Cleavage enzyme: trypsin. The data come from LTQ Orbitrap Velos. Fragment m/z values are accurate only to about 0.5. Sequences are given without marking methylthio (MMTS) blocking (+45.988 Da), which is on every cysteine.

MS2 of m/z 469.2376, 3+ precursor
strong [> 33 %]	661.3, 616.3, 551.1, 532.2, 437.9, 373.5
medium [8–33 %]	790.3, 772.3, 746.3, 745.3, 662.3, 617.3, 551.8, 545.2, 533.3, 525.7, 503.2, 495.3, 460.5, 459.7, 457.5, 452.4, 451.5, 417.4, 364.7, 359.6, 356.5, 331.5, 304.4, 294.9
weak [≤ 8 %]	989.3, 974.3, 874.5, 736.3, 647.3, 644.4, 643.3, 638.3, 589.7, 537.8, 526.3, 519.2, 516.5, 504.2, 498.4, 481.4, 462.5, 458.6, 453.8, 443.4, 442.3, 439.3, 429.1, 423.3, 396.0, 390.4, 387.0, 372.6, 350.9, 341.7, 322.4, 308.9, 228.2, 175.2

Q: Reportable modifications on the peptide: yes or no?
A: Yes, it is modified: oxidation on M4.

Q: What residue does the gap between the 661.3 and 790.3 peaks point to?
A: The two peaks differ by 129.0; this matches glutamate (E), residue mass 129.0.

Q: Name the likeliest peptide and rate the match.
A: KVQM(+15.99)IEEDLER
Assignment confidence: 99%

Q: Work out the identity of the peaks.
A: y(1) = 175.2, y(4) = 532.2, y(5) = 661.3, y(5)++ = 331.5, y(6) = 790.3, y(7)++ = 452.4, y(8)++ = 525.7, y(9)++ = 589.7, b(2) = 228.2, b(4) = 503.2, b(6) = 745.3, b(6)++ = 373.5, b(7) = 874.5, b(7)++ = 437.9, b(8) = 989.3, b(8)++ = 495.3, b(9)++ = 551.8, y(6)-H2O = 772.3, b(5) or b(10)++ = 616.3, b(4) isotope = 504.2, y(4) isotope = 533.3, y(5) isotope = 662.3, b(6) isotope = 746.3

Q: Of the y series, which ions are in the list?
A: y1, y4, y5, y6, y7, y8 and y9.